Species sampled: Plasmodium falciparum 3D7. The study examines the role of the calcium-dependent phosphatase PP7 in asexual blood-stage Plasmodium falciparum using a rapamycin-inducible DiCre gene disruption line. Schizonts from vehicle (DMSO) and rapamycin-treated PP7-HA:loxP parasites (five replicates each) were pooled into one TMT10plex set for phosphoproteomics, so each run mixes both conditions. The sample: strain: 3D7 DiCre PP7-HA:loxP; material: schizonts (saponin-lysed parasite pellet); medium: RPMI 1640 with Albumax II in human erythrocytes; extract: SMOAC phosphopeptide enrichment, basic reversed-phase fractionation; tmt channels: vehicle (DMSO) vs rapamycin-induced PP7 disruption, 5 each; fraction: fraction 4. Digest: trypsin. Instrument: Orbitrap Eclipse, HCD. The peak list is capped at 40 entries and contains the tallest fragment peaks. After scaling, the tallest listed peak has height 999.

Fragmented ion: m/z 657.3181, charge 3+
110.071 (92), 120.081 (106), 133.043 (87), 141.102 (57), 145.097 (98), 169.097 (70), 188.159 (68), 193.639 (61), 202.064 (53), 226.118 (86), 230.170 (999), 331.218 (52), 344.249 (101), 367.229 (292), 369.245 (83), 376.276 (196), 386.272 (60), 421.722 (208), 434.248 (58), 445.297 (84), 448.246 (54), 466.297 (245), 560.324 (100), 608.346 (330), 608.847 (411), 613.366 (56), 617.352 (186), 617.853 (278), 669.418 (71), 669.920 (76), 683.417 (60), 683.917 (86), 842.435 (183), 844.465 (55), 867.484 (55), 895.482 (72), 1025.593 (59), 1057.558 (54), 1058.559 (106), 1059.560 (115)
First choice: [TMT6plex]-HVFNDLENNDS[Phospho]K[TMT6plex]
Estimated probability: 99%
Modified residues: a TMT 6/10/11-plex tag on the N-terminus, phosphorylation on S11 and a TMT 6/10/11-plex tag on K12
Formula: C76[13C]8H131N20[15N]2O30P
Theoretical neutral mass: 1968.9348 Da
Precursor mass error: -1.2 ppm
Intensity explained: 46%
Bonds covered: 5 of 11
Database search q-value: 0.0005
Peak annotations:
110.071  H immonium
120.081  F immonium
230.170  whole tag
367.229  b_1
376.276  y_1
421.722  b_5 2+
445.297  y_2-H3PO4
466.297  b_2
560.324  y_3-H3PO4
613.366  b_3
842.435  b_5